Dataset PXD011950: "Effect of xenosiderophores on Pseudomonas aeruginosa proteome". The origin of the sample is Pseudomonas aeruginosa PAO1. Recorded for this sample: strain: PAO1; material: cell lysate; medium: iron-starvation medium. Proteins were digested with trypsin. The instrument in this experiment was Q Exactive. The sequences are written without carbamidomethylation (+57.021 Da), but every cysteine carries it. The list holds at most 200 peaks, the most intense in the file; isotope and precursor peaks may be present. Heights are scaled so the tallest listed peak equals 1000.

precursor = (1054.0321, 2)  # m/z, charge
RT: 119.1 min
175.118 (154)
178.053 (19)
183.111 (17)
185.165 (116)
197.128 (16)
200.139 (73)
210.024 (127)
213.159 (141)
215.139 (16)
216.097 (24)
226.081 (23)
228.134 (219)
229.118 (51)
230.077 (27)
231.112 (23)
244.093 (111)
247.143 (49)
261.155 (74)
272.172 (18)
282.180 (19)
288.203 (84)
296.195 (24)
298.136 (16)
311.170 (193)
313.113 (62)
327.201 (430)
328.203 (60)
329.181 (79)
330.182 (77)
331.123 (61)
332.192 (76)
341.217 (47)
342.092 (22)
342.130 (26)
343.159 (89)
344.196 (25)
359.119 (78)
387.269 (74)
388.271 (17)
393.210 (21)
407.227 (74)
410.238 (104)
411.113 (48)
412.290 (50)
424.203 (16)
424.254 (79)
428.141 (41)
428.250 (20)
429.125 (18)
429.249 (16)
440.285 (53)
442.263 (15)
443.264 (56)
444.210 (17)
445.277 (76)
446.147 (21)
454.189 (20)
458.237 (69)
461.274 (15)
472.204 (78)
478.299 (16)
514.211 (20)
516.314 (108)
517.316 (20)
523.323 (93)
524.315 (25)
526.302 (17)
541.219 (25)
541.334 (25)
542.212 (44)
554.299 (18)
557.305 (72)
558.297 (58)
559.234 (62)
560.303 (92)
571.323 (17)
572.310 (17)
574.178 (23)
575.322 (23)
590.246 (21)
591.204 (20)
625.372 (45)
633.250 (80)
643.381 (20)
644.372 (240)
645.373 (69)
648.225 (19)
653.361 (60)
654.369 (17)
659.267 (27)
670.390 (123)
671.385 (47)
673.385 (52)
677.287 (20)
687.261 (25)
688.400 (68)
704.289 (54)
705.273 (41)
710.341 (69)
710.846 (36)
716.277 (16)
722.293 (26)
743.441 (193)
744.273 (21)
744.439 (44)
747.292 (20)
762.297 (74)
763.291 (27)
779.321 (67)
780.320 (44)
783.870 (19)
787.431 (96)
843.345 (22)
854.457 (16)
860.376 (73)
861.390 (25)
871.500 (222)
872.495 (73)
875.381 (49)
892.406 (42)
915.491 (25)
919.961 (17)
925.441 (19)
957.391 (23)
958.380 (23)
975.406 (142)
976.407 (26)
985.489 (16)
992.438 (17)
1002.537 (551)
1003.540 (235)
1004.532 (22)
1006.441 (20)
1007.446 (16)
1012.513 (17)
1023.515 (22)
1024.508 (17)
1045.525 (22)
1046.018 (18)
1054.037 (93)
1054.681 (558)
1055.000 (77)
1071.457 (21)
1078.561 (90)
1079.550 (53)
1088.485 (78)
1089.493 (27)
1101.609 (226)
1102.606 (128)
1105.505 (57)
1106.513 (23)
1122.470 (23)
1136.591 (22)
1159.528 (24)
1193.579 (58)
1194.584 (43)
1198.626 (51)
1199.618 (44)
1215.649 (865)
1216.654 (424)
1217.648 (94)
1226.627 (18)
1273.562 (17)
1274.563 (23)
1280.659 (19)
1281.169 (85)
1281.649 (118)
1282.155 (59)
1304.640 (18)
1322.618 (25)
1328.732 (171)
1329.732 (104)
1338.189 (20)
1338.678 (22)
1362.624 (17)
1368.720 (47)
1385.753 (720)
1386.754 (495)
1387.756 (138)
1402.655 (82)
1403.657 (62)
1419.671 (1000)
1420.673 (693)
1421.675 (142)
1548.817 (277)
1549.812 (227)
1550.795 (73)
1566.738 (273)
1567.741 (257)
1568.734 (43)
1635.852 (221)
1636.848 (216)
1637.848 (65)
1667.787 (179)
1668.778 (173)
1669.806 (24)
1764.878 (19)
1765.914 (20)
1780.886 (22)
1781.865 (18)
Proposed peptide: LDNESYGINVMQVQEVLR
Match confidence: 99%
Alternative assignments: none
PTMs: none
Formula: C90H147N25O31S
Intensity explained: 47%
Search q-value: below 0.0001
Protein: Probable purine-binding chemotaxis protein (PA1464, G3XD72)
Species: Pseudomonas aeruginosa
Neutral mass: 2106.050 Da
What each peak is: y1 175.118, internal IN-CO 200.139, internal NE-CO 216.097, internal NE-H2O 226.081, internal IN 228.134, b2 229.118, internal DN 230.077, internal NE 244.093, y2 288.203, internal NES-H2O 313.113, internal NES 331.123, b3 343.159, internal DNE 359.119, y3 387.269, y3 iso1 388.271, a4 444.210, b4-H2O 454.189, b4 472.204, y4 516.314, y4 iso1 517.316, b5-H2O 541.219, b5-NH3 542.212, b5 559.234, y5 644.372, y5 iso1 645.373, b6-H2O 704.289, b6-NH3 705.273, b6 722.293, y6 743.441, y6 iso1 744.439, b7-NH3 762.297, b7 779.321, b7 iso1 780.320, y7 871.500, b8-NH3 875.381, b8 892.406, y8 1002.537, y8 iso1 1003.540, b9 1006.441, b9 iso1 1007.446, parent-NH3²⁺ 1045.525, parent-NH3²⁺ iso1 1046.018, b10-NH3 1088.485, b10-NH3 iso1 1089.493, y9 1101.609, y9 iso1 1102.606, b10 1105.505, b10 iso1 1106.513, y10-NH3 1198.626, y10 1215.649, y10 iso1 1216.654, y10 iso2 1217.648, y11 1328.732, y11 iso1 1329.732, y12-NH3 1368.720, y12 1385.753, y12 iso1 1386.754, y12 iso2 1387.756, y13 1548.817, y13 iso1 1549.812, y14 1635.852, y14 iso1 1636.848, y14 iso2 1637.848, y15 1764.878
Likely interfering peptide: VLNLTFPEDYQNLDLANK [z=2] - b2 213.159, y2 261.155, b3 327.201, y3 332.192, b4 440.285, y4 445.277, b5 541.334, y5 560.303, y6 673.385, b6 688.400, y7 787.431, y8 915.491, y10 1193.579, y11 1322.618, y12 1419.671, y13 1566.738, y14 1667.787